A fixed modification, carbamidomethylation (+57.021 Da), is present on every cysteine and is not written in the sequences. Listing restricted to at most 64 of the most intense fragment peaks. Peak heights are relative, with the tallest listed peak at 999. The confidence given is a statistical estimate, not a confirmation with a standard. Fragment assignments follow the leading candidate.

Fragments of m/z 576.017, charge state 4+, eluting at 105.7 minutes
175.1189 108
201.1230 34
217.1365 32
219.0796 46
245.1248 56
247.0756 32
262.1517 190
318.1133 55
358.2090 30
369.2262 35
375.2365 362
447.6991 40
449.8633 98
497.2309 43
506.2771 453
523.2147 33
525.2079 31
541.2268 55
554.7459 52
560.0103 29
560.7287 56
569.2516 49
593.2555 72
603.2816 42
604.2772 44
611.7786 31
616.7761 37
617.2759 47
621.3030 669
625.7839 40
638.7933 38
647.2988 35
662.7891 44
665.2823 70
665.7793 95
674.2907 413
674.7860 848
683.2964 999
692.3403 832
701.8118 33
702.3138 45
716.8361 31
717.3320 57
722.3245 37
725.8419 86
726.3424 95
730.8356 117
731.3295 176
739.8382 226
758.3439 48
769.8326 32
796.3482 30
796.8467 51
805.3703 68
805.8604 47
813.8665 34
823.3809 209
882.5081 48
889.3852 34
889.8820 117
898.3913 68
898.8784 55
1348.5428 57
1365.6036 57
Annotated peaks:
m/z 175.12: y1 +R
m/z 262.15: y2 +S
m/z 375.24: y3 +L
m/z 506.28: y4 +M
m/z 621.30: y5 +D
m/z 692.34: y6 +A
m/z 823.38: y7 +M
m/z 701.81: y12^2+
m/z 758.34: y13^2+ +L
m/z 245.12: y2-NH3
m/z 358.21: y3-NH3
m/z 604.28: y5-NH3
m/z 805.37: y7-H2O
m/z 813.87: y14-NH3^2+
m/z 541.23: b5-H2O
m/z 201.12: internal LS
m/z 219.08: internal DM-CO
m/z 247.08: internal DM
m/z 318.11: internal MAD
m/z 702.31: y12^2+ iso1
Possible identities: {"QEDVSVQLEALDIMADMLSR and a calcium ion in place of two protons (+37.947 Da), position not fixed by the fragments": 0.90}
Organism: Homo sapiens
Observed mass: 2300.039 Da

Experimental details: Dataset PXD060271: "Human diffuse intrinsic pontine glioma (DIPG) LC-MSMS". The sample was taken from Homo sapiens. Digestion was done with trypsin. The instrument was Q Exactive HF, and the fragmentation method was HCD.